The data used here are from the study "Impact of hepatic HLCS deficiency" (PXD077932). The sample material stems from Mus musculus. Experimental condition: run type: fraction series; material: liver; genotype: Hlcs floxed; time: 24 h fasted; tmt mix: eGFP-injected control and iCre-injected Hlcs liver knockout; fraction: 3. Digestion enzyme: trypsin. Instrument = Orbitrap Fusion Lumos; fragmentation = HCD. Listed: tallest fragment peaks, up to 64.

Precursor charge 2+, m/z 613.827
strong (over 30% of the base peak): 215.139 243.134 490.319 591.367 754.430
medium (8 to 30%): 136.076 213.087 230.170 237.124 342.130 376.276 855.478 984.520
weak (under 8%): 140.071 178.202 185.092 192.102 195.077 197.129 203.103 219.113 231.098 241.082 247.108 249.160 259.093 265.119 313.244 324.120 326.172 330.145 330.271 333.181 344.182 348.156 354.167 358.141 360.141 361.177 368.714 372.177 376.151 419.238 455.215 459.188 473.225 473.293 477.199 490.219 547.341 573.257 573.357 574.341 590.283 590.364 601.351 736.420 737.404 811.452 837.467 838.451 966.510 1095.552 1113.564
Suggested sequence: LEETYTNK[TMT6plex] - firm, 99%
Monoisotopic mass: 1225.6393 Da; Intensity explained: 90%; Species: Mus musculus
Ion assignments:
ion	m/z
y1	376.276
y2	490.319
y3	591.367
y4	754.430
y5	855.478
y6	984.520
y7	1113.564
b2	243.134
b3	372.177
b4	473.225
y2-NH3	473.293
y3-H2O	573.357
y3-NH3	574.341
y4-H2O	736.420
y4-NH3	737.404
y4-H2O(2+)	368.714
y5-H2O	837.467
y5-NH3	838.451
y5-H2O(2+)	419.238
y6-H2O	966.510
y7-H2O	1095.552
b3-H2O	354.167
b4-H2O	455.215
a2	215.139
a3	344.182
int. ET-CO	203.103
int. ET-H2O	213.087
int. ET	231.098
int. TY-CO	237.124
int. EE-H2O	241.082
int. TY-H2O	247.108
int. EE	259.093
int. TY	265.119
int. EET-H2O	342.130
int. EET	360.141
imm. Y	136.076
cleaved tag	230.170